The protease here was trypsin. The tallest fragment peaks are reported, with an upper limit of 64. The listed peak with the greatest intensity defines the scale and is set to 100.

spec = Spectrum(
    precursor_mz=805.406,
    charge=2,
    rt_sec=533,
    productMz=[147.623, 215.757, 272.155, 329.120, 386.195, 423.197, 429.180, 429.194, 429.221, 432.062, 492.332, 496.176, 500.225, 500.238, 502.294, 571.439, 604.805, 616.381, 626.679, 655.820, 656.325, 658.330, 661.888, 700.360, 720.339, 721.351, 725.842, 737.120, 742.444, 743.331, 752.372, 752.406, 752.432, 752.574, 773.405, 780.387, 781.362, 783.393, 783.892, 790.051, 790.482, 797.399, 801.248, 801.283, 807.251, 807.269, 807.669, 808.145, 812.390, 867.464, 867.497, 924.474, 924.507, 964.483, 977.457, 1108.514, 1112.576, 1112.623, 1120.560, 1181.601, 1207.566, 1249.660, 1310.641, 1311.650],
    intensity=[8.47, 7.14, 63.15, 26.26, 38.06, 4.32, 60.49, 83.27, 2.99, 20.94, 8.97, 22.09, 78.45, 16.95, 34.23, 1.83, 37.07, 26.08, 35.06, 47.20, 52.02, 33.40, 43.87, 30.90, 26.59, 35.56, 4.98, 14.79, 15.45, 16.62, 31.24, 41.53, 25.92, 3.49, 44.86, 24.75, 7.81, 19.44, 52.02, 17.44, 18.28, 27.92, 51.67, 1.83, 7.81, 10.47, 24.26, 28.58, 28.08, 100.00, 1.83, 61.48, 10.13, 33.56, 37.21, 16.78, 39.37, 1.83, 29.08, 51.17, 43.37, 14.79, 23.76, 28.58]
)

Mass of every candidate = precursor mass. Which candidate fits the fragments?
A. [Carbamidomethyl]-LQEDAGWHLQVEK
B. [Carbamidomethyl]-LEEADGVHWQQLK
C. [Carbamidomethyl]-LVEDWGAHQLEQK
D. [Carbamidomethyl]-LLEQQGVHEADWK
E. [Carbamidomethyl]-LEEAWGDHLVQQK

Option E, [Carbamidomethyl]-LEEAWGDHLVQQK. Matched b and y ion counts: 3 for A, 6 for B, 1 for C, 1 for D and 13 for E.

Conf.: 0.85
Matched peaks: 502.29 is y_4, 752.43 is y_6 +HL, 867.46 is y_7 +D, 924.47 is y_8 +G, 1181.60 is y_10 +AW, 1310.64 is y_11 +E, 655.82 is y_11^2, 720.34 is y_12^2 +E, 429.19 is b_3 +[Carbamidomethyl]-LEE, 500.24 is b_4 +A, 743.33 is b_6 +WG, 1108.51 is b_9 +DHL, 1207.57 is b_10 +V, 386.20 is y_3-NH3, 272.16 is a_2, 423.20 is int. GDHL, 656.33 is y_11^2 isotope, 1311.65 is y_11 isotope